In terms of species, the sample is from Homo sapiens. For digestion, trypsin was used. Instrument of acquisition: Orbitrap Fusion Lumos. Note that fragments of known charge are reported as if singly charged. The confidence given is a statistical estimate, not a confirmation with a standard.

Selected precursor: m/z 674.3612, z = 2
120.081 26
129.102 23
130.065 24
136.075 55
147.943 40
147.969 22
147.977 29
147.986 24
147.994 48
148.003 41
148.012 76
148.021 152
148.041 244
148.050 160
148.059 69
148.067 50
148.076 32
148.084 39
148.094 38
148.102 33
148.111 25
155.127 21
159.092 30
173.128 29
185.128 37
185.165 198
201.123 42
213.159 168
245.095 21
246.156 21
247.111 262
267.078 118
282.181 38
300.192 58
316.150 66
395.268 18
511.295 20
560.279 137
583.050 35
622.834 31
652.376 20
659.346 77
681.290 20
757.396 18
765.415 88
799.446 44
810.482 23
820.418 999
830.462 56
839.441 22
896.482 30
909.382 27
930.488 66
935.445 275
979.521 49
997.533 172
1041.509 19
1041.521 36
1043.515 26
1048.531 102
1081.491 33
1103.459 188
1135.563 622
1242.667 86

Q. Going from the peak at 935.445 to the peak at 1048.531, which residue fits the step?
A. A residue mass of 113.084, that of leucine or isoleucine (L/I), matches the observed gap of 113.086.

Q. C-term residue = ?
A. It is arginine (R).

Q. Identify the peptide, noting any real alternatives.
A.
1) IVSLDPSEAGPPR(+10.01) (confidence 99%)

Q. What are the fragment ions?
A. int(SL-CO) at 173.128 | y1 at 185.128 | a2 at 185.165 | int(SL) at 201.123 | b2 at 213.159 | y2 at 282.181 | b3 at 300.192 | int(SLD) at 316.150 | b4-H2O at 395.268 | y8 at 820.418 | y9 at 935.445 | y10 at 1048.531 | y11 at 1135.563

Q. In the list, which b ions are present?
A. b2 and b3.